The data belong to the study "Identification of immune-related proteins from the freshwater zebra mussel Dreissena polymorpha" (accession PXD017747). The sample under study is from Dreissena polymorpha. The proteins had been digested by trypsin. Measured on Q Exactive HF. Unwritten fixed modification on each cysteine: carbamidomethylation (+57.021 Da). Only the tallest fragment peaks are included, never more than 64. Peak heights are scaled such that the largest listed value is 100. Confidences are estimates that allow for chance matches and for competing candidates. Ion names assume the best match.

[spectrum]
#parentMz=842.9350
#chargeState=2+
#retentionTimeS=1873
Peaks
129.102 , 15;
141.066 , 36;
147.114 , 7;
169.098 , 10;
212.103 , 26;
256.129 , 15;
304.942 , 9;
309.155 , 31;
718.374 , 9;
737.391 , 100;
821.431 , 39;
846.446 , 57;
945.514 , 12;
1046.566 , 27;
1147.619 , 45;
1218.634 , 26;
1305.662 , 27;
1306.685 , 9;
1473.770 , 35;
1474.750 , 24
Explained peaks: 129.102 (y1-H2O); 141.066 (b1); 147.114 (y1); 169.098 (int AP); 212.103 (b2); 256.129 (int PAS); 309.155 (b3); 718.374 (y7); 737.391 (y16²⁺); 821.431 (b9-H2O); 846.446 (y9); 945.514 (y10); 1046.566 (y11); 1147.619 (y12); 1218.634 (y13); 1305.662 (y14); 1473.770 (y16)
Candidate peptides:
#1 [Carbamyl]-PAPASATTVGAGRSPSSK, probability 70%
#2 something unlisted, probability 30%
Neutral mass: 1683.855 Da